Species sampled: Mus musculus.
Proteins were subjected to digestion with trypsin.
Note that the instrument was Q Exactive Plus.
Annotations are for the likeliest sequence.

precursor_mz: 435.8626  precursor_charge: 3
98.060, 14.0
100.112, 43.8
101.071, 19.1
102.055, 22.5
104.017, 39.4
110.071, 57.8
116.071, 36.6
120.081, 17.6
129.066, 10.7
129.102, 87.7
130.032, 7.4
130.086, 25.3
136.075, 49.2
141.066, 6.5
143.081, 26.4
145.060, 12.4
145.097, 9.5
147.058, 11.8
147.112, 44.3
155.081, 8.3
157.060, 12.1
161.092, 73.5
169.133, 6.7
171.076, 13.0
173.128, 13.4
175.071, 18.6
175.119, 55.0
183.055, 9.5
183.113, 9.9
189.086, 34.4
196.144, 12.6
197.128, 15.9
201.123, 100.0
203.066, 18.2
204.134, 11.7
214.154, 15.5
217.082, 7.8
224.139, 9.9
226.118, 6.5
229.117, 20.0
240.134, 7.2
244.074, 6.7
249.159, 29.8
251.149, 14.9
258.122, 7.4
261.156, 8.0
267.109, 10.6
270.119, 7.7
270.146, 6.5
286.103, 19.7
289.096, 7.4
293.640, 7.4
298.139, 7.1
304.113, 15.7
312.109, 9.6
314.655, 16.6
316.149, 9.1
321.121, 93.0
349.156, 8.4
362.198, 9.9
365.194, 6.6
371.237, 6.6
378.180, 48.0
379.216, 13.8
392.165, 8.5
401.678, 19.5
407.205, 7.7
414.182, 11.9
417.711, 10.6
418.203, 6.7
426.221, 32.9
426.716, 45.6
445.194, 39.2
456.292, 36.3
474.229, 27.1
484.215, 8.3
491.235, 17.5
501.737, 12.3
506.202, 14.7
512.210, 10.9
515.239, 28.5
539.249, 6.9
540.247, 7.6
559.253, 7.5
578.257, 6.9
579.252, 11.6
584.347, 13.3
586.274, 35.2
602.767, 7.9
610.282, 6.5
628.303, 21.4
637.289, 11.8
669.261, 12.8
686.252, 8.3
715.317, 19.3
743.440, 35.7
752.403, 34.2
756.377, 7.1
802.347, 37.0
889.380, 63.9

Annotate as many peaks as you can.
102.055 immonium E, 110.071 immonium H, 129.102 y(1)-H2O+, 130.086 y(1)-NH3+, 147.112 y(1)+, 161.092 a(2)+, 171.076 b(2)-H2O+, 189.086 b(2)+, 204.134 y(2)+, 258.122 y(4)++, 286.103 b(3)-H2O+, 293.640 y(5)++, 298.139 int SDL-H2O, 304.113 b(3)+, 316.149 int SDL, 349.156 y(6)-H2O++, 378.180 y(3)+, 401.678 y(7)++, 445.194 y(8)++, 501.737 y(9)++, 515.239 y(4)+, 559.253 y(10)++, 586.274 y(5)+, 602.767 y(11)++, 715.317 y(6)+, 802.347 y(7)+, 889.380 y(8)+

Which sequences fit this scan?
1) TSDLSSEAHC[Propionamide]GK [probable]

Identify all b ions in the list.
b2 and b3.